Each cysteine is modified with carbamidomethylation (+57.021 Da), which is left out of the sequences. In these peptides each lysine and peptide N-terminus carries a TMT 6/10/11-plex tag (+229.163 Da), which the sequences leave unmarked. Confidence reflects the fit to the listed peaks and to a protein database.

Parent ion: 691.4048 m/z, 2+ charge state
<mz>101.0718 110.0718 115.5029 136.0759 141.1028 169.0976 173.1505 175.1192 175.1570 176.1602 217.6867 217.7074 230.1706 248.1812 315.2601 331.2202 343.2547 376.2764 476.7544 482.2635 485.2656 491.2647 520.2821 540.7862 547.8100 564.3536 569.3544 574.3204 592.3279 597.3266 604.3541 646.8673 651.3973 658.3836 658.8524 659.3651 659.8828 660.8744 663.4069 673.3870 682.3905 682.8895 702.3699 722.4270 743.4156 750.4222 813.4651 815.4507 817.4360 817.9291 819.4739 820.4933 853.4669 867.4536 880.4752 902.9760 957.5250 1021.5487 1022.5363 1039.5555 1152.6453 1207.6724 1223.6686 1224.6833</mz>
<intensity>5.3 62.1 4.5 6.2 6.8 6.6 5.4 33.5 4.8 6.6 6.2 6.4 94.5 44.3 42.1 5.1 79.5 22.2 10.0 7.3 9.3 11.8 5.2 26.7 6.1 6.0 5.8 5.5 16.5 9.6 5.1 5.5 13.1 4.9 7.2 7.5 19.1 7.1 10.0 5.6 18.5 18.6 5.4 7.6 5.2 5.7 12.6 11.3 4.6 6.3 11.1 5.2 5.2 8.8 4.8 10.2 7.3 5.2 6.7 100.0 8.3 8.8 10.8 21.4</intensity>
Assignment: LPESSHTLLR, confident
Modifications: only the fixed ones; Chemical formula: C58[13C]4H105N16[15N]O18; Backbone bonds with an ion: 7 of 9
Peak assignments: imm H at 110.0718, y1 at 175.1192, whole tag at 230.1706, a1 at 315.2601, b1 at 343.2547, b7-H2O 2+ at 482.2635, b7 2+ at 491.2647, y9 2+ at 520.2821, b8 2+ at 547.8100, b3 at 569.3544, b9 2+ at 604.3541, prec-NH3 2+ at 682.8895, b5 at 743.4156, y7 at 813.4651, b6 at 880.4752, y9-H2O at 1021.5487, y9-NH3 at 1022.5363, y9 at 1039.5555

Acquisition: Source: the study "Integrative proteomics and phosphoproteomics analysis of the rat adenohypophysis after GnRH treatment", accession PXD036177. Organism(s): Rattus norvegicus. Experimental condition: material: adenohypophysis; multiplexed conditions: negative control and GnRH (gonadorelin) treated. Protease used: trypsin. Acquisition details: instrument Q Exactive HF, fragmentation HCD.